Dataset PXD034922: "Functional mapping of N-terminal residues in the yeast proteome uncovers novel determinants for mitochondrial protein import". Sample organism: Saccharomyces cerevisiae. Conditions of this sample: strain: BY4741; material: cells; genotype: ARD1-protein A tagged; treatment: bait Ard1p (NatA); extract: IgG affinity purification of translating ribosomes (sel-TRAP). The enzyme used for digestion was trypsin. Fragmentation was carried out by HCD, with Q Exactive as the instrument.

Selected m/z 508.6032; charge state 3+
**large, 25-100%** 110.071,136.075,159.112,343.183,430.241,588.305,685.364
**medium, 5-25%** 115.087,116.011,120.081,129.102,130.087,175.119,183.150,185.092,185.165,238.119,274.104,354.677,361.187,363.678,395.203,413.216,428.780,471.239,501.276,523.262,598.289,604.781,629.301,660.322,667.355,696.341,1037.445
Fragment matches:
y1+ +R	175.12
y4+ +PGT	430.24
y5+ +A	501.28
y6+ +S	588.31
y7+ +P	685.36
y7++	343.18
b4+	471.24
b6+ +GT	629.30
b7++ +P	363.68
y4-NH3+	413.22
y7-H2O+	667.36
b7-H2O++	354.68
int(PS)	185.09
H immonium	110.07
Y immonium	136.08
Peptide matches:
1) GYLHGTPLPSAPGTR (confidence 99%)
Precursor error: -1.0 ppm | Explained intensity: 67% | Cleavages seen: 8 of 14 | From protein: Ribosome biogenesis protein BMS1 (BMS1, Q08965) | Protein's organism: Saccharomyces cerevisiae | Measured neutral mass: 1522.788 Da | Peptide ends: one end was not made by the enzyme